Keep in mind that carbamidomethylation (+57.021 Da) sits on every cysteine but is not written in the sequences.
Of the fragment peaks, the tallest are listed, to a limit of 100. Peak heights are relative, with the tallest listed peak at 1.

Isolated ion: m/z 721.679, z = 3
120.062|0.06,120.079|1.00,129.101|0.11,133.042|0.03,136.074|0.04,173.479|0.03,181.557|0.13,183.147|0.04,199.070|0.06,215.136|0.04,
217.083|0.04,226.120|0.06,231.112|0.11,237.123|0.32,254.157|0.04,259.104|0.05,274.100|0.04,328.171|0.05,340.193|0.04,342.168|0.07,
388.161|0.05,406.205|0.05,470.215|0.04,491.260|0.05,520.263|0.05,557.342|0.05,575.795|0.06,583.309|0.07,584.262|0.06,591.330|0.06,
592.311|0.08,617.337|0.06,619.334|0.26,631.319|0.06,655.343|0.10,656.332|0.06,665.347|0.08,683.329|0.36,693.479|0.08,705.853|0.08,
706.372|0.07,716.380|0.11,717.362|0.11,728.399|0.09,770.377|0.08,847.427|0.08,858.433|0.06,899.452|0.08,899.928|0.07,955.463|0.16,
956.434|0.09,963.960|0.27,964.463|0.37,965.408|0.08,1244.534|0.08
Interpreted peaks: 237.123 (y2 +FA); 847.427 (y17 2+); 470.215 (b4); 584.262 (b6 +GG); 683.329 (b7 +V); 342.168 (b7 2+); 575.795 (b12 2+); 770.377 (b15 2+ +FIE); 899.452 (b18 2+ +NGS); 963.960 (b19 2+ +E); 520.263 (b6-CH4SO); 619.334 (b7-CH4SO); 716.380 (b8-CH4SO); 955.463 (b19-NH3 2+); 199.070 (int(SE-H2O)); 217.083 (int(SE)); 259.104 (int(NGS)); 120.079 (immonium F); 964.463 (b19 2+ M+1)
Peptide: KGM[Oxidation]HGGVPGGKQFIENGSEFA (0.90)
Formula: C94H143N27O30S
Share of listed intensity explained: 59%
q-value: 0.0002
Species: Homo sapiens
Order not fixed by the main ion series: K1-H4, P8-Q12, F13-E15, N16-S18, F20-A21

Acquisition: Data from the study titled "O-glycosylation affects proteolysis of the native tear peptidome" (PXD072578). The sample analysed here came from Homo sapiens. Tear proteins reduced (DTT) and alkylated (IAA), passed through 10 kDa filter; filtrate peptides desalted on Strata-X SPE; nanoLC on Ultimate3000 with Orbitrap Eclipse, HCD-product-dependent ETD/EThcD; Byonic search. Experimental condition: material: tear fluid; extract: endogenous peptides (10 kDa filtrate). Which protease was used? None; the peptides were measured undigested. Mass spectrometer Orbitrap Eclipse, fragmentation HCD.